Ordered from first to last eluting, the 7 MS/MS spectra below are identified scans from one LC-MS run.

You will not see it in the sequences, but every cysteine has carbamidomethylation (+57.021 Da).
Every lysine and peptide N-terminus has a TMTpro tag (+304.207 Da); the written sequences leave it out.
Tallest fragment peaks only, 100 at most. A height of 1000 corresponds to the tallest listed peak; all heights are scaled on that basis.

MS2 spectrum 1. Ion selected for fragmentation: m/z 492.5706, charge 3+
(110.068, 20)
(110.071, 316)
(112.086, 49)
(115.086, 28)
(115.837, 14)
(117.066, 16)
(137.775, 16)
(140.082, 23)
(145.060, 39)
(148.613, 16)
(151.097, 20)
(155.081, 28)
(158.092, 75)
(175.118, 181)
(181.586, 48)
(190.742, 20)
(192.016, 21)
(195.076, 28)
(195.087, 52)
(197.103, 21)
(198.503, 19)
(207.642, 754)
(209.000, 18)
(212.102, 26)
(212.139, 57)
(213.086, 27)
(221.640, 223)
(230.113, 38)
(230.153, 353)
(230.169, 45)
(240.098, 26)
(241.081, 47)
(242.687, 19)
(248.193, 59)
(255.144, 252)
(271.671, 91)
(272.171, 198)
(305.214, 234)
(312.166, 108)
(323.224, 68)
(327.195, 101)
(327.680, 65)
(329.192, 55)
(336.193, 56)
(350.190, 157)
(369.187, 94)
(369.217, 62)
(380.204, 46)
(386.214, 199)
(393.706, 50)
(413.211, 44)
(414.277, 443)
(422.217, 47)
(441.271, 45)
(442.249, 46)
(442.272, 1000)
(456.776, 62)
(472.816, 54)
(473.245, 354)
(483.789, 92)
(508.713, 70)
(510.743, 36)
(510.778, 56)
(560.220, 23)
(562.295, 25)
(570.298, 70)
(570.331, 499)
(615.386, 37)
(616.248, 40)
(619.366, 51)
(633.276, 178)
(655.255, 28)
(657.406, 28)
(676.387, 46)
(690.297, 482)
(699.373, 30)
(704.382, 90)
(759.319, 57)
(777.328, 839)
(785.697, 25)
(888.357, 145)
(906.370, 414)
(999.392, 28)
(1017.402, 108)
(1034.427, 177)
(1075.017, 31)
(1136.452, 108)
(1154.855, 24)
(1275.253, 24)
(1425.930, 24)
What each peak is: b1 442.272, y8 777.328, b2 570.331, y7 690.297, a1 414.277, y9 906.370, y5 473.245, imm(H) 110.071, y2-NH3 255.144, cleaved tag 305.214, b1^2 221.640, y4 386.214, y2 272.171, y1 175.118, y6 633.276, y10 1034.427, b3^2 350.190, y9-H2O 888.357, y3-NH3 312.166, y10-NH3 1017.402, y4-NH3 369.187, y1-NH3 158.092, y10-H2O^2 508.713, y8-H2O 759.319, y3 329.192, b4^2 393.706, imm(R-NH3) 112.086, b5^2 422.217, b5-H2O^2 413.211, y6-NH3 616.248, int(SG) 145.060, b3 699.373, int(GP) 155.081, int(GGP) 212.102, int(SG-CO) 117.066
Putative IDs: {"HQESGCSGGPR": "near certain, 99%"}
Modifications: only the fixed ones
Protein: Zinc finger protein SNAI1 (Snai1, Q02085)
Location: 254-264

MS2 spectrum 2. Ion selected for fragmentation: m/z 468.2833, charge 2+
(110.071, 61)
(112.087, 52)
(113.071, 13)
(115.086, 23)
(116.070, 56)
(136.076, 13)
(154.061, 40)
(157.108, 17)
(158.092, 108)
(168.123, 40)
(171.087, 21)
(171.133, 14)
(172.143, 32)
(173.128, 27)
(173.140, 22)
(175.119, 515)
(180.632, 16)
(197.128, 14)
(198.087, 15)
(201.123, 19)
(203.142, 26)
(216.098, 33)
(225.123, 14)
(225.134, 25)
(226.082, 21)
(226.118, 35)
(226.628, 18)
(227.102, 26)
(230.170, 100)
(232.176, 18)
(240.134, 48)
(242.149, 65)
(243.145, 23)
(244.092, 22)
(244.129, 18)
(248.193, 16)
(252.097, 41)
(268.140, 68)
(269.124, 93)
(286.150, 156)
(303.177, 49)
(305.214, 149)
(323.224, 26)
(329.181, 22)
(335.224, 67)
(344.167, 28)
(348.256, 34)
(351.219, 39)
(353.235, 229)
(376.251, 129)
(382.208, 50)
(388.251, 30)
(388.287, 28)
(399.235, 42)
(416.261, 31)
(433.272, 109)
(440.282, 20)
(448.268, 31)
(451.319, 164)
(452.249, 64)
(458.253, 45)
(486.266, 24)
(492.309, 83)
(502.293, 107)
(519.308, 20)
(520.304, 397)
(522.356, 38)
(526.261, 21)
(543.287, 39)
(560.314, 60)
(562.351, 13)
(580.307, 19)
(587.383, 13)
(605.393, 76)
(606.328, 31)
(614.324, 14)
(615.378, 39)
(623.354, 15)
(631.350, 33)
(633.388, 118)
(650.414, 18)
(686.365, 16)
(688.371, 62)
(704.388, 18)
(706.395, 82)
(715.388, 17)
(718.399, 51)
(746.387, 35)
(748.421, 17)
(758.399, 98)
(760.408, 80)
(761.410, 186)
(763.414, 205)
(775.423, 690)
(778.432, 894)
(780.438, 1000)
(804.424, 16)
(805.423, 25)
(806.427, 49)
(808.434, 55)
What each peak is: y1 175.119, b3 520.304, y3-NH3 286.150, cleaved tag 305.214, b1 376.251, b4 633.388, b2 433.272, y1-NH3 158.092, b3-H2O 502.293, a3 492.309, a4 605.393, int(LAG) 242.149, y6 560.314, imm(R-NH3) 112.087, y3 303.177, y4-NH3 399.235, y6-NH3 543.287, b4-H2O 615.378, a1 348.256, y4 416.261, y5-NH3 486.266, y5-H2O^2 243.145, int(GSLA) 329.181, y1-H2O 157.108
Putative IDs: {"AGSLAGR": "very likely, 85%"}
Modifications: only the fixed ones
Protein: B-cell lymphoma/leukemia 11B (Bcl11b, Q99PV8)
Location: 480-486

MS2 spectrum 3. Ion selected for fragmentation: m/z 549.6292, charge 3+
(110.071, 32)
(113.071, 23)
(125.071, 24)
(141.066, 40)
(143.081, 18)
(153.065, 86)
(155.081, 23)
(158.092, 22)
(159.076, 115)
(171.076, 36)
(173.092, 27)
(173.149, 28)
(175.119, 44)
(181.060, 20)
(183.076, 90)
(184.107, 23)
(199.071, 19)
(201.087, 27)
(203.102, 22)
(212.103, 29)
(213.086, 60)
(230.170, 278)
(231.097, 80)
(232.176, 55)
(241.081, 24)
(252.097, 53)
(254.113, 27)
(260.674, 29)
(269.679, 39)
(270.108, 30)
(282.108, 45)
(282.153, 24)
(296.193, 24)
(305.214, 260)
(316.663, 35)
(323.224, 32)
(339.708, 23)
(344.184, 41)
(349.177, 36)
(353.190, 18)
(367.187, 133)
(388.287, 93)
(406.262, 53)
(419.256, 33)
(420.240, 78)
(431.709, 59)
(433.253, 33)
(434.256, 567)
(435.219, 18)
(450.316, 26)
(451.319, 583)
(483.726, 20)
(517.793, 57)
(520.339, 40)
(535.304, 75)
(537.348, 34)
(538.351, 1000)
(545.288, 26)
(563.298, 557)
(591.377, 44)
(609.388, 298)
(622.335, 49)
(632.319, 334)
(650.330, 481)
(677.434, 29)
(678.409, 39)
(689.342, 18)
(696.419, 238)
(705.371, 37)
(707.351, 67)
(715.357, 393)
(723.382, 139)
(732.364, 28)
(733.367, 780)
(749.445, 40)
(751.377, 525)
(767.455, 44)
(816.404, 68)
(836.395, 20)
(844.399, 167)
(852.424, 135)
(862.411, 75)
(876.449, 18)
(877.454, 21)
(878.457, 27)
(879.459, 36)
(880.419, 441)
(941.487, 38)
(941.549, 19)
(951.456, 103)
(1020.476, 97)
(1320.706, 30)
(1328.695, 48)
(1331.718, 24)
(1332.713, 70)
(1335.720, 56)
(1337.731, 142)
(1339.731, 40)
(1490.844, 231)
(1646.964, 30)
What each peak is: y2 538.351, b4-H2O 733.367, y1 451.319, b1 434.256, b2 563.298, b4 751.377, b3 650.330, b5 880.419, b3-H2O 632.319, y3 609.388, cleaved tag 305.214, y4 696.419, a4 723.382, a5 852.424, int(AS) 159.076, b6 951.456, b7-H2O 1020.476, int(EA-H2O) 183.076, int(TE) 231.097, a2 535.304, b5-H2O 862.411, int(TE-H2O) 213.086, a1 406.262, a3 622.335, y3-H2O 591.377, y5 767.455, y2-H2O 520.339, y5-H2O 749.445, int(AS-H2O) 141.066, y2^2 269.679, y4-H2O 678.409, y2-H2O^2 260.674, int(EA) 201.087, int(EA-CO) 173.092, b2-H2O 545.288, y3-H2O^2 296.193, y4-H2O^2 339.708, int(TE-CO) 203.102
Putative IDs: {"EESTEASASK": "near certain, 99%"}
Modifications: only the fixed ones

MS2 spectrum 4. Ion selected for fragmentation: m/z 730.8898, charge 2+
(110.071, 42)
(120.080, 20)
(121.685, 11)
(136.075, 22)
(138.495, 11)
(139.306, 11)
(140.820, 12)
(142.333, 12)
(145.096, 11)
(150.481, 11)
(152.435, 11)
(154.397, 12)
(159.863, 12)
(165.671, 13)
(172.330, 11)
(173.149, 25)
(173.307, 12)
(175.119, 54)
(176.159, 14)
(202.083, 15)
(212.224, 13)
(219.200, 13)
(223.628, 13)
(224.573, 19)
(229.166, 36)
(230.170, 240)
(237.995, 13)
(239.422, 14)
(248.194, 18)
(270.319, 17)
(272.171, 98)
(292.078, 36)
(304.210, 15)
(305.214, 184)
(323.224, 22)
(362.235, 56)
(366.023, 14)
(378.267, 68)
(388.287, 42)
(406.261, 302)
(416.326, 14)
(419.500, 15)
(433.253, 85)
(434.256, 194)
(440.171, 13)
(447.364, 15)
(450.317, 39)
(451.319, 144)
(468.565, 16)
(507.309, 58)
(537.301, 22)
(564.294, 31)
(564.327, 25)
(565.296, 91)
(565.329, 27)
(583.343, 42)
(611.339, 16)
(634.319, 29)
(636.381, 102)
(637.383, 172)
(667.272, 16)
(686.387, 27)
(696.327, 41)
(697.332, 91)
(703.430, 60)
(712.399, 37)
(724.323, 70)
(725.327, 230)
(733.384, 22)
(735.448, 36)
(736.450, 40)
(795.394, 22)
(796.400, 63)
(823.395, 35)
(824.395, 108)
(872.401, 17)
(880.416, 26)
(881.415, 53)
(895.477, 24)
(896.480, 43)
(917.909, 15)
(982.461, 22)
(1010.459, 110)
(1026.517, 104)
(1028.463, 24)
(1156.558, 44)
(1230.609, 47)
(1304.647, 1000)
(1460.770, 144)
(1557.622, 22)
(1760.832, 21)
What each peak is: a1 406.261, b3 725.327, b1 434.256, cleaved tag 305.214, y3 637.383, parent 1460.770, y1 451.319, b6 1010.459, b4 824.395, b2 565.296, a3 697.332, a4 796.400, b5 881.415, y5 896.480, y4 736.450, a2 537.301, a6 982.461
Putative IDs: {"EMCVGEK": "near certain, 99%"}
Modifications: only the fixed ones
Protein: Peptidyl-prolyl cis-trans isomerase FKBP9 (Fkbp9, Q9Z247)
Location: 435-441

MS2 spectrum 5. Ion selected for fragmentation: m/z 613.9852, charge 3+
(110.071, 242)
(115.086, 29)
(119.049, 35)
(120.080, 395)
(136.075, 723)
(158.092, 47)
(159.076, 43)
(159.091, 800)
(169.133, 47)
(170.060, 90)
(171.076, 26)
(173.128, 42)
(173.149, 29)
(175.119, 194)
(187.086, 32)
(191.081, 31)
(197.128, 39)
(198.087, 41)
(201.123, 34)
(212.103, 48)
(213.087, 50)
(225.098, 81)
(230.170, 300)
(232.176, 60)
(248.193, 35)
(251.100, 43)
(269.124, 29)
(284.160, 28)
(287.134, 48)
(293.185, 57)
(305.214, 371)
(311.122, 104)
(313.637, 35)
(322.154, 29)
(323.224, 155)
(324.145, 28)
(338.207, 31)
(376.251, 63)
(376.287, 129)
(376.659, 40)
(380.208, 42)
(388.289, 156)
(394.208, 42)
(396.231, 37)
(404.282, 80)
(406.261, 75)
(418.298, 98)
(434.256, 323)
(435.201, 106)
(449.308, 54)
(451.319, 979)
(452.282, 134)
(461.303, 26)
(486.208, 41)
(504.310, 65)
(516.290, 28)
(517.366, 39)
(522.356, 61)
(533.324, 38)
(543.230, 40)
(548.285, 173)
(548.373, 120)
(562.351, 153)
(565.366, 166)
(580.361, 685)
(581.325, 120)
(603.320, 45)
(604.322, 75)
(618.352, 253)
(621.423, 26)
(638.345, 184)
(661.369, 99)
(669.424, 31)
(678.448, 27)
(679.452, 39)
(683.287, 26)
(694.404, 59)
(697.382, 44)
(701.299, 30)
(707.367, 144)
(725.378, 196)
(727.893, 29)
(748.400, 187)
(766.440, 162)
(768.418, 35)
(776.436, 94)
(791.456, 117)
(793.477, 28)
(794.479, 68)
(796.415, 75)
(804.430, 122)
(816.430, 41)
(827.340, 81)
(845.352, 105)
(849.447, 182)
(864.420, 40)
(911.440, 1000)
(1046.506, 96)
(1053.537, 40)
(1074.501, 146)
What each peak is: b6 911.440, y1 451.319, imm(W) 159.091, imm(Y) 136.075, y2 580.361, imm(F) 120.080, cleaved tag 305.214, b1 434.256, b4 725.378, b3 638.345, y3 766.440, y2-H2O 562.351, b7 1074.501, b4-H2O 707.367, b2 581.325, a7 1046.506, a1 406.261, b5 796.415, a4 697.382, int(SA) 159.076, a5 768.418
Putative IDs: {"EFGSADYWEK": "near certain, 99%"}
Modifications: only the fixed ones
Protein: eEF1A lysine and N-terminal methyltransferase (Mettl13, Q91YR5)
Location: 10-19

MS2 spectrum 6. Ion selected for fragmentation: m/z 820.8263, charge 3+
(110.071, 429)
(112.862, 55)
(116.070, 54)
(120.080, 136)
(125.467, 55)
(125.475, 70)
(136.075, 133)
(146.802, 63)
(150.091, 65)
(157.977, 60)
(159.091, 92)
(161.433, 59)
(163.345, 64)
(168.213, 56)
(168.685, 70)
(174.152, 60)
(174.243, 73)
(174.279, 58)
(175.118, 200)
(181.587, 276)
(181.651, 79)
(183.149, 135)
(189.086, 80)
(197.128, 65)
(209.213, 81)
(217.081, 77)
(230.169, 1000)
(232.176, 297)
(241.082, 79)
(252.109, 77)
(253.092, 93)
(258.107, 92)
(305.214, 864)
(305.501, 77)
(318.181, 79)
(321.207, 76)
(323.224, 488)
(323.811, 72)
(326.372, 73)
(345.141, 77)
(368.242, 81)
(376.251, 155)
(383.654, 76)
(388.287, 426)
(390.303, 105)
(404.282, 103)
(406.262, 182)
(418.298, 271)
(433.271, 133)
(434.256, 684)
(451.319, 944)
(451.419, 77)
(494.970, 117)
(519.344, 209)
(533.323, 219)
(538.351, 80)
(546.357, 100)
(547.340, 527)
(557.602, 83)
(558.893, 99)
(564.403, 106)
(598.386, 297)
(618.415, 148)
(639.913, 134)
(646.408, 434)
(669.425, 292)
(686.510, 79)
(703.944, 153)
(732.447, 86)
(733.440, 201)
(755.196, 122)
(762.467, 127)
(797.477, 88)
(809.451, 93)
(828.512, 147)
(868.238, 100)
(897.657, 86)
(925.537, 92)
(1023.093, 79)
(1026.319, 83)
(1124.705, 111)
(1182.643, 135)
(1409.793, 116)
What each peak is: y1 451.319, cleaved tag 305.214, b1 434.256, b2 547.340, b3 646.408, y2 598.386, y3 669.425, a2 519.344, b4 733.440, a1 406.262, b7^2 703.944, a3 618.415, b5-H2O 828.512, imm(F) 120.080, y7 1182.643, b6^2 639.913, y5 925.537, y4 797.477
Putative IDs: {"ELVSLKQEQQAFK": "near certain, 99%"}
Modifications: only the fixed ones
Protein: Cytoskeleton-associated protein 4 (Ckap4, Q8BMK4)
Location: 307-319

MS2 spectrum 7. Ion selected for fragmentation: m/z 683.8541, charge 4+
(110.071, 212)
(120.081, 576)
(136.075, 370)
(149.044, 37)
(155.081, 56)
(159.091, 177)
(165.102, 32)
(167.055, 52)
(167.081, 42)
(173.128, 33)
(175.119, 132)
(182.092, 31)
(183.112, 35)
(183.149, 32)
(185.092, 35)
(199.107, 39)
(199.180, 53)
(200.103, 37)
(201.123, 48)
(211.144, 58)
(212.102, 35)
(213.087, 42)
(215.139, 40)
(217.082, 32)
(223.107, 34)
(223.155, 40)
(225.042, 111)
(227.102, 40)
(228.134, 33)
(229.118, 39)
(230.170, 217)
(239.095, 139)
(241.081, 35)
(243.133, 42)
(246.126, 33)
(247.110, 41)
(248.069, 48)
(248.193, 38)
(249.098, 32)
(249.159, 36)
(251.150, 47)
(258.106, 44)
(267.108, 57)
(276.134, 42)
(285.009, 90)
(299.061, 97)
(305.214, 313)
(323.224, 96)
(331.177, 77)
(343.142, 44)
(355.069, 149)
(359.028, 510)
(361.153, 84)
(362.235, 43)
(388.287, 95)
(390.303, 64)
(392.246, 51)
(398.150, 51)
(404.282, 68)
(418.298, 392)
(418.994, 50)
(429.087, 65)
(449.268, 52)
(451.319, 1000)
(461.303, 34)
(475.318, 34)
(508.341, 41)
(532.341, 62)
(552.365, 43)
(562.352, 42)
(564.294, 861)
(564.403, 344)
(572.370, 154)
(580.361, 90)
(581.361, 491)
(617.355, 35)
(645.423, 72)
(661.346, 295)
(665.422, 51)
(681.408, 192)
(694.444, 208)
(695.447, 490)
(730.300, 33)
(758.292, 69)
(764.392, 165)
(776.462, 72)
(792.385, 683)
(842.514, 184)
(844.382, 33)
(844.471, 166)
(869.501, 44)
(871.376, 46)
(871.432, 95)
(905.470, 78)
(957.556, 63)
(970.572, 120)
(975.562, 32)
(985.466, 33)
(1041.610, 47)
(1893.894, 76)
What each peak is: y1 451.319, b3 564.294, b5 792.385, imm(Y) 136.075, cleaved tag 305.214, b4 661.346, imm(H) 110.071, y3 681.408, y4 844.471, a5 764.392, y2 580.361, int(LSC) 361.153, b6 905.470, y5 957.556, b2 449.268, int(MEH) 398.150, b1 392.246, int(LSC-H2O) 343.142, y2-H2O 562.352
Putative IDs: {"SGDPMILSCLMEHLYTEK": "near certain, 99%"}
Modifications: only the fixed ones
Protein: Golgi apparatus protein 1 (Glg1, Q61543)
Location: 516-533

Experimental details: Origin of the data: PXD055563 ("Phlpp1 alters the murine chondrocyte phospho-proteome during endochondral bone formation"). The sample originates from Mus musculus. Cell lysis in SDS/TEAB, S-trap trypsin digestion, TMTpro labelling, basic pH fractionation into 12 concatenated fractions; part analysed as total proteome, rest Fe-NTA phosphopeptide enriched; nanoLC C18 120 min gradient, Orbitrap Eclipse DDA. The sample: material: chondrocytes; extract: total protein (unenriched); fraction: 12. Digestion enzyme: trypsin.